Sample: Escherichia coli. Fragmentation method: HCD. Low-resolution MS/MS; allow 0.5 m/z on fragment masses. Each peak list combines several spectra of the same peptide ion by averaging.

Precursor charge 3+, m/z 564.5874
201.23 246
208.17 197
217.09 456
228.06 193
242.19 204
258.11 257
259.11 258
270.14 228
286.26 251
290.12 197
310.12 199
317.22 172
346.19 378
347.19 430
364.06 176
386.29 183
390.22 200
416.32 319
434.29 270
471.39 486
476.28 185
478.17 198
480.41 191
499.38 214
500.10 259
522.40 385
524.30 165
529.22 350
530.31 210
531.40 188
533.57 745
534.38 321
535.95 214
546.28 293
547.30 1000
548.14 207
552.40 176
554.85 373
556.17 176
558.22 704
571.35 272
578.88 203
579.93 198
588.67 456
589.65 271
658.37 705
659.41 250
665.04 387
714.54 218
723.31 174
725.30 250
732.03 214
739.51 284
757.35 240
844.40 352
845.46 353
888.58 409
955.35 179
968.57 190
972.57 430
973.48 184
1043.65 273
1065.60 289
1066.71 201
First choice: SEM[Oxidation]GDLAQSVSHMQR (prob. 99%)
Modified residues: oxidation on M3; Chemical formula: C66H110N22O26S2; Calculated mass: 1690.7403 Da; Intensity explained: 29%; Cleavages seen: 11 of 14; Organism: Escherichia coli; Order not fixed by the main ion series: G4-D5, M13-R15
Labelled peaks:
201.23 246 = ?
208.17 197 = ?
217.09 456 = b2
228.06 193 = ?
242.19 204 = ?
258.11 257 = ?
259.11 258 = ?
270.14 228 = ?
286.26 251 = y4 2+ or y2-NH3
290.12 197 = ?
310.12 199 = ?
317.22 172 = ?
346.19 378 = b3-H2O
347.19 430 = ?
364.06 176 = ?
386.29 183 = ?
390.22 200 = ?
416.32 319 = ?
434.29 270 = y3
471.39 486 = ?
476.28 185 = ?
478.17 198 = ?
480.41 191 = ?
499.38 214 = ?
500.10 259 = ?
522.40 385 = y9 2+
524.30 165 = ?
529.22 350 = ?
530.31 210 = ?
531.40 188 = ?
533.57 745 = ?
534.38 321 = ?
535.95 214 = y14 3+
546.28 293 = ?
547.30 1000 = ?
548.14 207 = ?
552.40 176 = b11-H2O 2+
554.85 373 = ?
556.17 176 = ?
558.22 704 = ?
571.35 272 = y4
578.88 203 = y10 2+
579.93 198 = ?
588.67 456 = ?
589.65 271 = ?
658.37 705 = y5
659.41 250 = y5 isotope
665.04 387 = y12 2+
714.54 218 = ?
723.31 174 = ?
725.30 250 = ?
732.03 214 = ?
739.51 284 = ?
757.35 240 = y6
844.40 352 = y7
845.46 353 = ?
888.58 409 = ?
955.35 179 = ?
968.57 190 = ?
972.57 430 = y8
973.48 184 = y8 isotope
1043.65 273 = y9
1065.60 289 = ?
1066.71 201 = ?